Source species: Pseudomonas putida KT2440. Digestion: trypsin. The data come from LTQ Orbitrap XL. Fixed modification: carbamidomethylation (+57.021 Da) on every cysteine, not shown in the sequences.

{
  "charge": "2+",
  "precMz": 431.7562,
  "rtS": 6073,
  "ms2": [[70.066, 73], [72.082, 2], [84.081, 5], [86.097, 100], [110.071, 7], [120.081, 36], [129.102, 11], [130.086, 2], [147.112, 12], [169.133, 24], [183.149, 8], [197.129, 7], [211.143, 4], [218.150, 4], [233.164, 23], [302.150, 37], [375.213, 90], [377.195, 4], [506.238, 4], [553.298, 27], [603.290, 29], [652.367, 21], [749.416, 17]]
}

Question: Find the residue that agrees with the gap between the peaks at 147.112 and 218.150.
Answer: The two peaks differ by 71.038; this matches alanine (A), residue mass 71.037.

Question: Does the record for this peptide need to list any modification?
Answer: No.

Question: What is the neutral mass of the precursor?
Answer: 861.498 Da, i.e. (m/z − 1.00728) × 2.

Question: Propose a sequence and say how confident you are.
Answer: LPVSFTAK
Probability correct: 99%

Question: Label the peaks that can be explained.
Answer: 86.10 is immonium L/I | 375.21 is y(7) 2+ | 70.07 is immonium P | 120.08 is immonium F | 553.30 is y(5) | 169.13 is int PV-CO | 652.37 is y(6) | 749.42 is y(7) | 147.11 is y(1) | 129.10 is y(1)-H2O | 183.15 is a(2) | 197.13 is int PV | 84.08 is immonium K-NH3 | 218.15 is y(2) | 211.14 is b(2) | 130.09 is y(1)-NH3 | 72.08 is immonium V